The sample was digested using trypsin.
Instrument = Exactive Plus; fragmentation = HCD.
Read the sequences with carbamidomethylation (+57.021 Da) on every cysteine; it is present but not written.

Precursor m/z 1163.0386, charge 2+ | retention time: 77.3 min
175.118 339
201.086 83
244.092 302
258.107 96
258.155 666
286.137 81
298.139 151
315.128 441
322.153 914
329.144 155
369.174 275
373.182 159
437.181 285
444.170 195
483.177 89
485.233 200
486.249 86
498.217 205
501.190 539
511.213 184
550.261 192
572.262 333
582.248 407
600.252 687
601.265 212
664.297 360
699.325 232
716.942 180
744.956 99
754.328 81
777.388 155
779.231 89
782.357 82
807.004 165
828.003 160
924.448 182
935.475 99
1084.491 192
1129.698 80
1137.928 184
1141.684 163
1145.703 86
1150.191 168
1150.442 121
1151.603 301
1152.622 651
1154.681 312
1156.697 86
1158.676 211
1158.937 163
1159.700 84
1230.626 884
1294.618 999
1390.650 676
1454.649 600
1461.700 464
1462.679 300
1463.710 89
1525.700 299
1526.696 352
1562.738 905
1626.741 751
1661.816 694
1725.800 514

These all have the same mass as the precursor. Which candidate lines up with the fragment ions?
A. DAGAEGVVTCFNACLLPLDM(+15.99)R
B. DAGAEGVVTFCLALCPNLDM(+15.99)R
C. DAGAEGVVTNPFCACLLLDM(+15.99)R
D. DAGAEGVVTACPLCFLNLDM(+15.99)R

The answer is D. The b and y ion matches total 13 for A, 14 for B, 13 for C and 19 for D.

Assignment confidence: very strong, 99%
Assigned peaks: 175.118 (y1), 322.153 (y2), 437.181 (y3), 550.261 (y4), 664.297 (y5), 777.388 (y6), 924.448 (y7), 1084.491 (y8), 1294.618 (y10), 1454.649 (y11), 1525.700 (y12), 1626.741 (y13), 1725.800 (y14), 244.092 (b3), 315.128 (b4), 444.170 (b5), 501.190 (b6), 600.252 (b7), 699.325 (b8), 258.155 (y2-CH4SO), 373.182 (y3-CH4SO), 1230.626 (y10-CH4SO), 1390.650 (y11-CH4SO), 1562.738 (y13-CH4SO), 483.177 (b6-H2O), 582.248 (b7-H2O), 782.357 (b9-H2O), 572.262 (a7), 201.086 (int. AE), 258.107 (int. GAE), 286.137 (int. EGV), 329.144 (int. AGAE), 1526.696 (y12 13C)